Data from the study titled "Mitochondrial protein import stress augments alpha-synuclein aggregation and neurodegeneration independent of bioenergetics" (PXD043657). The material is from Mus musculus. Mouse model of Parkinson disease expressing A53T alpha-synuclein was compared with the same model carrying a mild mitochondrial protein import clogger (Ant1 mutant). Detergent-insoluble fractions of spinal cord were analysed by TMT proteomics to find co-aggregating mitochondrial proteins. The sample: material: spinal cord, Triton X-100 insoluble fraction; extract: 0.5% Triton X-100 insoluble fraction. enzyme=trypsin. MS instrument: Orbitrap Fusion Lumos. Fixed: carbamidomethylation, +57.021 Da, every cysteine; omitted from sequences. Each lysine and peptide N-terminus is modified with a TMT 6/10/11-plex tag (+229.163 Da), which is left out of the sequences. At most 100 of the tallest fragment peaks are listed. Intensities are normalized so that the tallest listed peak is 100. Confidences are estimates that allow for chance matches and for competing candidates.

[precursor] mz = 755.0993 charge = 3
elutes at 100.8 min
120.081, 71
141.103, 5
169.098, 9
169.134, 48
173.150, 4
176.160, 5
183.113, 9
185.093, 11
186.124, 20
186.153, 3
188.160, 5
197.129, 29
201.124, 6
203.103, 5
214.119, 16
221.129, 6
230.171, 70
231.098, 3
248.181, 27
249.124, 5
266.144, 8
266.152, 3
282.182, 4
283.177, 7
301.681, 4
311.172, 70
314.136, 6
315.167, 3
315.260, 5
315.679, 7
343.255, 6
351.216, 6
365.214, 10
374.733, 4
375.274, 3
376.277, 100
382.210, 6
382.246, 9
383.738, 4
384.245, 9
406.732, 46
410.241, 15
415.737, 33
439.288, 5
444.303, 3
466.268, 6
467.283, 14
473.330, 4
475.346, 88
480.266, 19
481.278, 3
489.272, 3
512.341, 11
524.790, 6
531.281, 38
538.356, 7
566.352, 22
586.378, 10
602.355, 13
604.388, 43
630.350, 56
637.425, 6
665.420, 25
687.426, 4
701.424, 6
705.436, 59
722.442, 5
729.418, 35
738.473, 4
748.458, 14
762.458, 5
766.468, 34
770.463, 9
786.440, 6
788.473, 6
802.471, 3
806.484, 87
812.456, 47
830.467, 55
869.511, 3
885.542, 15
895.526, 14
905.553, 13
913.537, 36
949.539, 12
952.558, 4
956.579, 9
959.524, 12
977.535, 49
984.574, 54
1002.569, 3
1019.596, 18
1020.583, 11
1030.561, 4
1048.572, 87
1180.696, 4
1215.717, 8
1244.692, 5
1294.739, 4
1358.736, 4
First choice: PGM(+15.99)VVTFAPVNVTTEVK
Match probability: 75%
Competing matches: P(+15.99)GMVVTFAPVNVTTEVK (prob. 25%)
These differ only in where the modification sits.
Source protein: Elongation factor 1-alpha 1 (Eef1a1, P10126)
Residues: 274-290
Protein's organism: Mus musculus
Neutral mass: 2262.276 Da
Annotated peaks, taking the likeliest candidate: y1 +K (376.277); y2 +V (475.346); y3 +E (604.388); y4 +T (705.436); y5 +T (806.484); y6 +V (905.553); y7 +N (1019.596); y9 +PV (1215.717); b2 +PG (384.245); b3 +M(+15.99) (531.281); b4 +V (630.350); b5 +V (729.418); b6 +T (830.467); b7 +F (977.535); b8 +A (1048.572); b10 +PV (1244.692); b11 +N (1358.736); y3-18 (586.378); y4-18 (687.426); y5-18 (788.473); y7-17 (1002.569); b3-64 (467.283); b4-64 (566.352); b5-64 (665.420); b6-64 (766.468); b6-18 (812.456); b7-64 (913.537); b7-18 (959.524); b8-64 (984.574); b8-18 (1030.561); b10-64 (1180.696); b11-64 (1294.739); a4 (602.355); a5 (701.424); a6 (802.471); a7 (949.539); a8 (1020.583); int(AP-28) (141.103); int(AP) (169.098); int(PV-28) (169.134); int(VT-18) (183.113); int(TT-18) (185.093); int(VN-28) (186.124); int(PV) (197.129); int(VT) (201.124); int(TT) (203.103); int(VN) (214.119); int(TF-28) (221.129); int(TE) (231.098); int(TF) (249.124); int(PVN) (311.172); int(NVT) (315.167); int(APVN) (382.210); int(PVNV) (410.241); immonium F (120.081); intact tag (230.171)